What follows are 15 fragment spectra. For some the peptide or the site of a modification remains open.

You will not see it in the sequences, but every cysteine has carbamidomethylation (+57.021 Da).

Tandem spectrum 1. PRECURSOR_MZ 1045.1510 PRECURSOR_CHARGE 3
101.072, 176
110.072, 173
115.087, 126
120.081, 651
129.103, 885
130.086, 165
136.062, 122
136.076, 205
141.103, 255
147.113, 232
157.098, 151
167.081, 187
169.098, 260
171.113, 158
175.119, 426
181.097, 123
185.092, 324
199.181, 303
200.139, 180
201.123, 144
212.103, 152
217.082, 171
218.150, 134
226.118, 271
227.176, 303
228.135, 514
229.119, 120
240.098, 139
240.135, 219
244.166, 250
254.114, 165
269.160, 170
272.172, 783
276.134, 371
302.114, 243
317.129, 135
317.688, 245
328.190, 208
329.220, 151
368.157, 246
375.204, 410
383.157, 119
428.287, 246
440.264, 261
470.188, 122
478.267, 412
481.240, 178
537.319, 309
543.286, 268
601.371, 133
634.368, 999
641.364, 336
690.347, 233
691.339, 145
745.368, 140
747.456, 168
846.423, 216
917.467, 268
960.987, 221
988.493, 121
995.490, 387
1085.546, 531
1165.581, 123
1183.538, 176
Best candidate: VDLLGVSGNNTDSEIGS(+79.97)DIDTSDLPPPAPR selected as M+2 (0.30) / VDLLGVS(+79.97)GNNTDSEIGSDIDTSDLPPPAPR selected as M+2 (0.25) / VDLLGVSGNNTDS(+79.97)EIGSDIDTSDLPPPAPR selected as M+2 (0.10) / VDLLGVSGNNT(+79.97)DSEIGSDIDTSDLPPPAPR selected as M+2 (0.05) / another sequence or form (0.30)
Positional isomers that this scan does not fully resolve.
Fragment assignments, taking the likeliest candidate:
175.119 y1
269.160 y5++
272.172 y2
317.688 y6++
328.190 b3
440.264 y4
537.319 y5
634.368 y6
747.456 y7
1165.581 y11

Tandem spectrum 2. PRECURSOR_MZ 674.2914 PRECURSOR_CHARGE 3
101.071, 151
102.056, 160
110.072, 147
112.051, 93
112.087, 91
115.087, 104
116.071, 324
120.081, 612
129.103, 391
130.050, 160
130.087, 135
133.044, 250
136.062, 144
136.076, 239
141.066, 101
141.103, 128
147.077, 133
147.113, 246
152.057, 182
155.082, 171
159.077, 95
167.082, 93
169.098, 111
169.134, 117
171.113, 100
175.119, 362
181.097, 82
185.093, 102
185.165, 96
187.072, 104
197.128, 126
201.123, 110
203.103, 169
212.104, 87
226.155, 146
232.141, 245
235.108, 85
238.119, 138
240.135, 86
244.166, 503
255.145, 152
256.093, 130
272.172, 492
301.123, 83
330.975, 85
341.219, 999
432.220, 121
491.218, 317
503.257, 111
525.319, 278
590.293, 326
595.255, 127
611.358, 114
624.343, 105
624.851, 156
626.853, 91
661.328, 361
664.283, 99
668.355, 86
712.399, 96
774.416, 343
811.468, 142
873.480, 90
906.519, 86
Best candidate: RGS(+79.97)TISTCCFDGSAVPPK selected as M+1 (0.30) / RGST(+79.97)ISTCCFDGSAVPPK selected as M+1 (0.15) / another sequence or form (0.55)
Positional isomers that this scan does not fully resolve.
Fragment assignments, taking the likeliest candidate:
112.087 imm(R-NH3)
120.081 imm(F)
129.103 y1-H2O
130.087 y1-NH3
133.044 imm(C(cam))
147.113 y1
171.113 y3++
226.155 y2-H2O
244.166 y2
341.219 y3
595.255 b5
664.283 b6-H2O

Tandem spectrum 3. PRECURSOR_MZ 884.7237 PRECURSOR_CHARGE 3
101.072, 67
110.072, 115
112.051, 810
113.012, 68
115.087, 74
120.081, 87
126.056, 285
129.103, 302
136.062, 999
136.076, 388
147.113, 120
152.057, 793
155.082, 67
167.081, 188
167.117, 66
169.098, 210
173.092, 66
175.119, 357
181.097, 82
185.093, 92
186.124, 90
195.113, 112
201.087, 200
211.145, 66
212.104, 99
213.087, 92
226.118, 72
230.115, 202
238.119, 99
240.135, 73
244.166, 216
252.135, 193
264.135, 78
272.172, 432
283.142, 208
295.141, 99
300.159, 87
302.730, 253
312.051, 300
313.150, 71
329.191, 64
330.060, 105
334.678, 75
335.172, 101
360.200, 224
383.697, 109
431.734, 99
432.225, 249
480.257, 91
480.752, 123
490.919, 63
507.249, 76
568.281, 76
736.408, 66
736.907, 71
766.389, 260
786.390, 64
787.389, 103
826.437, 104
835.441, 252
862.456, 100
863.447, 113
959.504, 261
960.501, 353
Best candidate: TATPNTPAST(+79.97)SNM(+15.99)ASYPPPPPN(+0.98)GAGR selected as M+1 (0.50) / another sequence or form (0.50)
Fragment assignments:
136.076 imm(Y)
155.082 b2-H2O
173.092 b2
175.119 y1
238.119 y5++
295.141 int. TPN-H2O
313.150 int. TPN
335.172 y7++
360.200 y4
383.697 y8++
432.225 y9++
480.752 y10++
568.281 b6-H2O
766.389 y8
863.447 y9
960.501 y10

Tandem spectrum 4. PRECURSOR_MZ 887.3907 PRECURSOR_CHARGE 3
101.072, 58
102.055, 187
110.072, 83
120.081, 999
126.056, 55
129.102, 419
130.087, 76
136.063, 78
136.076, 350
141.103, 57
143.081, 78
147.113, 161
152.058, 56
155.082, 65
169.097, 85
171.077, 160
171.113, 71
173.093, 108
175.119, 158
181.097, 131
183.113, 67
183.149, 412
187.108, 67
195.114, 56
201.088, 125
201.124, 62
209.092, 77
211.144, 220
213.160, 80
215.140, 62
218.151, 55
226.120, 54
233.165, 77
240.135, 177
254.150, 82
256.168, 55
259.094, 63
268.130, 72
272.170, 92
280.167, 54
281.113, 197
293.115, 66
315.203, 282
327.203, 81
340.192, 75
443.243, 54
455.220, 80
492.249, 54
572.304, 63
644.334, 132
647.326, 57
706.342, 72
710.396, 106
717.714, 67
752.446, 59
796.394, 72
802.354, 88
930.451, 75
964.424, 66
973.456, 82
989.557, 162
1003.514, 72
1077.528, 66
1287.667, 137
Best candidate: ST(+79.97)PLEDVEEYEPLFKDDEQPAK selected as M+1 (0.45) / S(+79.97)TPLEDVEEYEPLFKDDEQPAK selected as M+1 (0.35) / STPLEDVEEY(+79.97)EPLFKDDEQPAK selected as M+1 (0.05)
Positional isomers that this scan does not fully resolve.
Fragment assignments, taking the likeliest candidate:
101.072 imm(Q)
102.055 imm(E)
120.081 imm(F)
129.102 y1-H2O
130.087 y1-NH3
136.076 imm(Y)
147.113 y1
171.077 b2-H3PO4
201.124 y2-NH3
218.151 y2
268.130 b3-H3PO4
315.203 y3
572.304 y5
644.334 y11++
802.354 y7
930.451 y8
1077.528 y9
1287.667 y11

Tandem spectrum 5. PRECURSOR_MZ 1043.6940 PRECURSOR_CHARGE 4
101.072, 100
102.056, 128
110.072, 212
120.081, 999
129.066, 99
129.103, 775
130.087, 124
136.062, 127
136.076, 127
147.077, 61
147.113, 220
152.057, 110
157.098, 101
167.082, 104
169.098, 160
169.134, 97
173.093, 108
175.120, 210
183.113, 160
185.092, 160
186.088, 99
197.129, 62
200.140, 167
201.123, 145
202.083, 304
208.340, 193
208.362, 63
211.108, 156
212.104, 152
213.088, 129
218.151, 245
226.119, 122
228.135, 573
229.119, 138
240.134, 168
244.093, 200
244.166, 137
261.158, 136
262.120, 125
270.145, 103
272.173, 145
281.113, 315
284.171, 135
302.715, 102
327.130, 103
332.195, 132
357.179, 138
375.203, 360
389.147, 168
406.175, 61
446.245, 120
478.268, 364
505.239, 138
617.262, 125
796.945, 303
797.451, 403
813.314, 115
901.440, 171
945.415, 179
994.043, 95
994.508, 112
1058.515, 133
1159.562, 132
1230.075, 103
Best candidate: SNFGVEPNDGNEADLS(+79.97)GAGETTEGQEDLTEKEEVEEHK selected as M+1 (0.30) / SNFGVEPNDGNEADLSGAGET(+79.97)TEGQEDLTEKEEVEEHK selected as M+1 (0.10) / SNFGVEPNDGNEADLSGAGETT(+79.97)EGQEDLTEKEEVEEHK selected as M+1 (0.10) / SNFGVEPNDGNEADLSGAGETTEGQEDLT(+79.97)EKEEVEEHK selected as M+1 (0.05) / another sequence or form (0.45)
Positional isomers that this scan does not fully resolve.
Fragment assignments, taking the likeliest candidate:
101.072 imm(Q)
102.056 imm(E)
110.072 imm(H)
120.081 imm(F)
129.103 y1-H2O
130.087 y1-NH3
147.113 y1
186.088 int. GAG
202.083 b2
284.171 y2
327.130 int. PND
389.147 b4-NH3
406.175 b4
505.239 b5
617.262 b6-NH3

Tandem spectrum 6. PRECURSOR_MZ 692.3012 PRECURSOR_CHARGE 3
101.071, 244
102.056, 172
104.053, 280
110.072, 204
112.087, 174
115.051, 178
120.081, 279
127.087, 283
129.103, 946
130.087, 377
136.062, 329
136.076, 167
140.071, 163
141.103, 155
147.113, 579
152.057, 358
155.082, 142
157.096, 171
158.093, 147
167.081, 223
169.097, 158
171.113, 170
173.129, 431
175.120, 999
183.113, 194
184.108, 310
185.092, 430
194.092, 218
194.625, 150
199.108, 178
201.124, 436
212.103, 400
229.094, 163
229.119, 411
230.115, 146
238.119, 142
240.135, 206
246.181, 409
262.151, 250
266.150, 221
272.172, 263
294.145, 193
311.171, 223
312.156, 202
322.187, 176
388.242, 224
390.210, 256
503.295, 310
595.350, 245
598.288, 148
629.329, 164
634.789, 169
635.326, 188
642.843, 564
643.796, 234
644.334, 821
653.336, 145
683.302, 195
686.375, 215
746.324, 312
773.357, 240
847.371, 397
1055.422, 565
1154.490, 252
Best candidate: LDTTPT(+79.97)NSSNMTLDDGRR selected as M+1 (0.30) / LDTT(+79.97)PTNSSNMTLDDGRR selected as M+1 (0.10) / LDTTPTNS(+79.97)SNMTLDDGRR selected as M+1 (0.05) / LDTTPTNSSNMT(+79.97)LDDGRR selected as M+1 (0.05) / another sequence or form (0.50)
Positional isomers that this scan does not fully resolve.
Fragment assignments, taking the likeliest candidate:
104.053 imm(M)
112.087 imm(R-NH3)
158.093 y1-NH3
175.120 y1
194.625 y3++
201.124 a2
229.119 b2
312.156 b3-H2O
388.242 y3
773.357 y14-H3PO4++

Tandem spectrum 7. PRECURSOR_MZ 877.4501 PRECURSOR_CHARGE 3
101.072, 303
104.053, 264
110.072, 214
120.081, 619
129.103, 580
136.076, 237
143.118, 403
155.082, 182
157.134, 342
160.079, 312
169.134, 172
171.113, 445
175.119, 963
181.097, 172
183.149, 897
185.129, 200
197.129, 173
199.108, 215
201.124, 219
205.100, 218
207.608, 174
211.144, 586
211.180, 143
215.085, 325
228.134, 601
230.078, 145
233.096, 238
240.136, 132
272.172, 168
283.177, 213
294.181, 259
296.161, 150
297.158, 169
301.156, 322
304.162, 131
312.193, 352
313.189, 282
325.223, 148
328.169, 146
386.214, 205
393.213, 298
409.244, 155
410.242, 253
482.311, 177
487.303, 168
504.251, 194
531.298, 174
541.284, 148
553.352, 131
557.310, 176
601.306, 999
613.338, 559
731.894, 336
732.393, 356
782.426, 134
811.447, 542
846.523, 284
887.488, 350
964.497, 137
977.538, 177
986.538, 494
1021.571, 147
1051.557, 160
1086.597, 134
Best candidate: GIGMSLPTPLTPGT(+79.97)PGTLGSRPGLDR selected as M+2 (0.85) / another sequence or form (0.15)
Mods: phosphorylation on T14
Elemental formula: C110H187N32O38PS
Fragment assignments:
104.053 imm(M)
143.118 a2
171.113 b2
175.119 y1
228.134 b3
294.181 int. LPT-H2O
296.161 int. PTP
312.193 int. LPT
409.244 int. LPTP
541.284 b6-H2O
557.310 y5
613.338 y12++
731.894 y15-H3PO4++
732.393 y15-H3PO4++ isotope
782.426 y7-H2O
887.488 y18-H3PO4++
986.538 y20-H3PO4++
1086.597 y22-H3PO4++

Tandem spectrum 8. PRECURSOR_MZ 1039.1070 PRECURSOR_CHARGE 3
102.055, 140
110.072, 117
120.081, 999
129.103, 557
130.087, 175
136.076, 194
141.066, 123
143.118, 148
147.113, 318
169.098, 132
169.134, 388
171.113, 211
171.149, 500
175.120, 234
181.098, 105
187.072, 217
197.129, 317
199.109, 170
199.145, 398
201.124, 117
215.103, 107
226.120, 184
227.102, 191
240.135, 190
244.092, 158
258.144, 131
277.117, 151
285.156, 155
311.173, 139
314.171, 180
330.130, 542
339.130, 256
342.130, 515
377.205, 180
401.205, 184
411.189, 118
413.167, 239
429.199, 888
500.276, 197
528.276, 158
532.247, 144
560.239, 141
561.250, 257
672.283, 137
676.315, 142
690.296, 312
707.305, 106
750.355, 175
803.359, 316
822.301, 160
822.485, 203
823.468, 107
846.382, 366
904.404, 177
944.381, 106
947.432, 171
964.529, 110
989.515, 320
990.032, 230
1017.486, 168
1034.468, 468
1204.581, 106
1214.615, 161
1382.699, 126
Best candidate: VVDDVPEDAFFDFEGEGISTGVES(+79.97)DTEK selected as M+2 (0.90)
Mods: phosphorylation on S24
Elemental formula: C132H194N29O56P
Fragment assignments:
102.055 imm(E)
120.081 imm(F)
129.103 y1-H2O
130.087 y1-NH3
147.113 y1
171.149 a2
199.145 b2
244.092 int. GEG
258.144 y2-H2O
314.171 b3
330.130 int. VDD
342.130 int. PED
377.205 y3
401.205 a4
411.189 b4-H2O
413.167 int. PEDA
429.199 b4
560.239 int. PEDAF
561.250 y5-H3PO4
690.296 y6-H3PO4
707.305 int. PEDAFF
846.382 y8-H3PO4
947.432 y9-H3PO4
1034.468 y10-H3PO4
1204.581 y12-H3PO4

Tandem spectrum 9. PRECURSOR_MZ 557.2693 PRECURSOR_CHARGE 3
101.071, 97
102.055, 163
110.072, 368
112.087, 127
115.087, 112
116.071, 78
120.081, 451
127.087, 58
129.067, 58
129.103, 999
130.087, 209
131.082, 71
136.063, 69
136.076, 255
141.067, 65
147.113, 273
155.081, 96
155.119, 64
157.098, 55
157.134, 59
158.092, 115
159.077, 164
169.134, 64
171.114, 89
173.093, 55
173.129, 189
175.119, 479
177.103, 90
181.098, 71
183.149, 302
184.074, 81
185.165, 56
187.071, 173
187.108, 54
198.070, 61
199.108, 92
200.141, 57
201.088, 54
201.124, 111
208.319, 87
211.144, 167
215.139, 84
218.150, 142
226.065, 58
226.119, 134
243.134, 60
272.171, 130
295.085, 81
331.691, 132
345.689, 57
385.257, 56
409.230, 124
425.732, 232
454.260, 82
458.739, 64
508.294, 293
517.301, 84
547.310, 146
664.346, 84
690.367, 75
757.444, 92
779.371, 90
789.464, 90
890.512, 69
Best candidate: PPLEGEGEADKAEEAK (0.60) / another sequence or form (0.40)
Fragment assignments:
102.055 imm(E)
129.103 y1-H2O
130.087 y1-NH3
147.113 y1
177.103 b2-H2O
200.141 y2-H2O
201.124 y2-NH3
218.150 y2

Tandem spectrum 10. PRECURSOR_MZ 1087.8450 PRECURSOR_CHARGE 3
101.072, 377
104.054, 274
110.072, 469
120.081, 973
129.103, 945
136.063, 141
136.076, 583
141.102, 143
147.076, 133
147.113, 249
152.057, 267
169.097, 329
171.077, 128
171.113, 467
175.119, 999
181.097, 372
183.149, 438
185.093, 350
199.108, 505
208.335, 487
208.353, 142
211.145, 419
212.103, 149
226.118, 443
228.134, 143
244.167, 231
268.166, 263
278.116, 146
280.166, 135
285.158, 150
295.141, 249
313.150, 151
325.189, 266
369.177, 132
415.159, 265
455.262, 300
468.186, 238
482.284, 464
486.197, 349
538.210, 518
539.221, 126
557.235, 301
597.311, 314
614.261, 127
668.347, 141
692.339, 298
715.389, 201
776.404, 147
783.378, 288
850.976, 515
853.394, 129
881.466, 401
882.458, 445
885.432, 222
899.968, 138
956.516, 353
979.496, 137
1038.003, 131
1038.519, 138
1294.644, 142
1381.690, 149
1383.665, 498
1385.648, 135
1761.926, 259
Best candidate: S(+79.97)SGSGGAAGGVGLNNMTPLGLSGSGHGAIYYLTR selected as M+2 (0.40) / SSGS(+79.97)GGAAGGVGLNNMTPLGLSGSGHGAIYYLTR selected as M+2 (0.15) / SS(+79.97)GSGGAAGGVGLNNMTPLGLSGSGHGAIYYLTR selected as M+2 (0.15) / SSGSGGAAGGVGLNNMT(+79.97)PLGLSGSGHGAIYYLTR selected as M+2 (0.10) / another sequence or form (0.20)
Positional isomers that this scan does not fully resolve.
Fragment assignments, taking the likeliest candidate:
104.054 imm(M)
110.072 imm(H)
136.076 imm(Y)
175.119 y1
268.166 int. PLG
285.158 int. GLN
415.159 b6-H3PO4
486.197 b7-H3PO4
557.235 b8-H3PO4
614.261 b9-H3PO4
715.389 y5
776.404 y15++
881.466 y17++
882.458 y7-NH3
956.516 y8
1294.644 y12
1381.690 y13
1761.926 y17

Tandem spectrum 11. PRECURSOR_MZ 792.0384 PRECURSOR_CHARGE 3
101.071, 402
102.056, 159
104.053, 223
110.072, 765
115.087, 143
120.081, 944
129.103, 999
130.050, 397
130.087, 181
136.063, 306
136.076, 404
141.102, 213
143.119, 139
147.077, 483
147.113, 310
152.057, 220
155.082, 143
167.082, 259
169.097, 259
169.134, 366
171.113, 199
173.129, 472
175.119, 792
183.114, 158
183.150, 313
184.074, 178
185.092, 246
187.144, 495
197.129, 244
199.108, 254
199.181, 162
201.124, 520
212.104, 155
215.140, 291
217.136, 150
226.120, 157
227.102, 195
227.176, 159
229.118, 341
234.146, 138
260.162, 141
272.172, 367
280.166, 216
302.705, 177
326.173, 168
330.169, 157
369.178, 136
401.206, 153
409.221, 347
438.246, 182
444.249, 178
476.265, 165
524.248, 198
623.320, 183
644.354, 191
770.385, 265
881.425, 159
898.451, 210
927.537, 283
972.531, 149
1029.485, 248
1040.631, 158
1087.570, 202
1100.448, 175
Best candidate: APSPS(+79.97)PSQQASLLMQFVDYAR selected as M+1 (0.40) / APS(+79.97)PSPSQQASLLMQFVDYAR selected as M+1 (0.25) / APSPSPSQQAS(+79.97)LLMQFVDYAR selected as M+1 (0.15) / APSPSPS(+79.97)QQASLLMQFVDYAR selected as M+1 (0.10)
Positional isomers that this scan does not fully resolve.
Fragment assignments, taking the likeliest candidate:
101.071 imm(Q)
104.053 imm(M)
120.081 imm(F)
136.076 imm(Y)
141.102 a2
169.097 b2
175.119 y1
409.221 y3
524.248 y4
623.320 y5
770.385 y6
881.425 y7-NH3
898.451 y7
1029.485 y8
1100.448 b11-H2O

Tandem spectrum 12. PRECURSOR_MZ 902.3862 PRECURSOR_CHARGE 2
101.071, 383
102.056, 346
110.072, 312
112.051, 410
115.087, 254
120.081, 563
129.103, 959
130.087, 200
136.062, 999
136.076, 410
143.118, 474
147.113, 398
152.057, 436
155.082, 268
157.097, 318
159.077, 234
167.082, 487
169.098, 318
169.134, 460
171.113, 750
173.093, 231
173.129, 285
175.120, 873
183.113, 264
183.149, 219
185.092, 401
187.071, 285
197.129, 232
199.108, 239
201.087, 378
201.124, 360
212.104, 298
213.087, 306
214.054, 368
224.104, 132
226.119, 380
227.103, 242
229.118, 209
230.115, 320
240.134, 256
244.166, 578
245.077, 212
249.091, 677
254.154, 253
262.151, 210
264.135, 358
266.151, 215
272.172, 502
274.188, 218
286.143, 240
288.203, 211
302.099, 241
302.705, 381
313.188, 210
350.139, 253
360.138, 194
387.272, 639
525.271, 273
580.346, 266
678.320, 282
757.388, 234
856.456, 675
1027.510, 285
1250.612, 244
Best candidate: TM(+15.99)TS(+79.97)STAGNPAADDLRV selected as M+1 (0.30) / TM(+15.99)TSS(+79.97)TAGNPAADDLRV selected as M+1 (0.30) / TM(+15.99)TSST(+79.97)AGNPAADDLRV selected as M+1 (0.20) / another sequence or form (0.20)
Positional isomers that this scan does not fully resolve.
Fragment assignments, taking the likeliest candidate:
185.092 b2-CH4SO
249.091 b2
274.188 y2
286.143 b3-CH4SO
350.139 b3
387.272 y3
856.456 y8
1027.510 y10

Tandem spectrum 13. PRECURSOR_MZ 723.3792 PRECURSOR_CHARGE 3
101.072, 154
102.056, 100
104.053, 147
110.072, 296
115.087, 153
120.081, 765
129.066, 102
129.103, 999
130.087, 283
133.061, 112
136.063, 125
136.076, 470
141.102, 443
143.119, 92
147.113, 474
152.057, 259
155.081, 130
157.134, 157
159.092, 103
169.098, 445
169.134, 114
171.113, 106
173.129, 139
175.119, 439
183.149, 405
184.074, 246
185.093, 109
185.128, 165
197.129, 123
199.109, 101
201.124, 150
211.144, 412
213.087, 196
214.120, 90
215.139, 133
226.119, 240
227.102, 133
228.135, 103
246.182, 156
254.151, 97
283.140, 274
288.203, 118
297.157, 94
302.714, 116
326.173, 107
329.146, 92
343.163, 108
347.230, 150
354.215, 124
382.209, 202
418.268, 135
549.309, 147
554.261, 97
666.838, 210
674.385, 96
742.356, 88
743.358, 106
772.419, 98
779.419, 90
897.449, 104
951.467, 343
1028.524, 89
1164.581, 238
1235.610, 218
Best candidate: not identified

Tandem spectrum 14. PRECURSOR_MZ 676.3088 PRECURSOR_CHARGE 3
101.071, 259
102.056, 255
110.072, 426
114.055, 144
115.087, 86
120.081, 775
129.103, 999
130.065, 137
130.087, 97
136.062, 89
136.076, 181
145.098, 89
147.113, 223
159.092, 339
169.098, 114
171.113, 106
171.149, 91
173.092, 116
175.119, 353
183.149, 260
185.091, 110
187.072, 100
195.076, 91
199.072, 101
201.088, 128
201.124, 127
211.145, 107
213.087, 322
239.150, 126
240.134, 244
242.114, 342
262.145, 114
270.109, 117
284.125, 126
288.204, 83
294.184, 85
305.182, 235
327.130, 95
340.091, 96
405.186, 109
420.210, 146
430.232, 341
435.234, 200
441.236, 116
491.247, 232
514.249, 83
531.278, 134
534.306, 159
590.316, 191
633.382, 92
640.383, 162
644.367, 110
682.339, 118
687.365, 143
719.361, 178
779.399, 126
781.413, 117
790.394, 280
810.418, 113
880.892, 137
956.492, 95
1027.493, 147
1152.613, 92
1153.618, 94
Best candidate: SAT(+79.97)PITEVADTAAEVADSAK (0.50) / S(+79.97)ATPITEVADTAAEVADSAK (0.40)
Positional isomers that this scan does not fully resolve.
Fragment assignments, taking the likeliest candidate:
102.056 imm(E)
129.103 y1-H2O
130.087 y1-NH3
147.113 y1
201.124 y2-NH3
242.114 b3-H3PO4
305.182 y3
340.091 b3
420.210 y4
441.236 int. PITE
491.247 y5
590.316 y6
682.339 b7-H3PO4
719.361 y7
781.413 b8-H3PO4
790.394 y8

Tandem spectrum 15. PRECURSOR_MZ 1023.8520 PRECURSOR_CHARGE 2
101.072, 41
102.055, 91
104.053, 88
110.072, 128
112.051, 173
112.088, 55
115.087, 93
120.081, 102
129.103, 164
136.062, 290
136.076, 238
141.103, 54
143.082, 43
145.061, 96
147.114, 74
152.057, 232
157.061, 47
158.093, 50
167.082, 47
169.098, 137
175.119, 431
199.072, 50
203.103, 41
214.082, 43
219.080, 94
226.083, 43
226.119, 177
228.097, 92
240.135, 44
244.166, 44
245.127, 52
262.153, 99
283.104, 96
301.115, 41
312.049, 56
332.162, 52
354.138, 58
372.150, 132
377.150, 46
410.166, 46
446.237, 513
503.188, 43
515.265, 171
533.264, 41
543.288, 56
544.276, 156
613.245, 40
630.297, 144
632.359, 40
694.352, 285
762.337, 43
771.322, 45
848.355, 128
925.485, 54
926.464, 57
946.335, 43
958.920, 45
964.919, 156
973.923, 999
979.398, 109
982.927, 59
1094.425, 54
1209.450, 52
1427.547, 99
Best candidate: GSSSAMSMDDMSMDS(+79.97)PSSR selected as M+1 (0.95)
Mods: phosphorylation on S15
Elemental formula: C72H121N22O37PS4
Fragment assignments:
104.053 imm(M)
112.088 imm(R-NH3)
145.061 b2
158.093 y1-NH3
175.119 y1
214.082 b3-H2O
245.127 y2-NH3
262.153 y2
301.115 b4-H2O
372.150 b5-H2O
377.150 int. SSAM
446.237 y4
503.188 b6-H2O
848.355 y8-H3PO4
946.335 y8
979.398 y9-H3PO4
1094.425 y10-H3PO4
1209.450 y11-H3PO4

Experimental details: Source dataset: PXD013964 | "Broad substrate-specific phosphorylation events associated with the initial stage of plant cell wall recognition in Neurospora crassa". Source species: Neurospora crassa. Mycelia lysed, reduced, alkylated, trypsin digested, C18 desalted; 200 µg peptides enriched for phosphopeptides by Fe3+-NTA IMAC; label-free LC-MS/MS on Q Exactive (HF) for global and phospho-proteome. The proteins underwent trypsin digestion.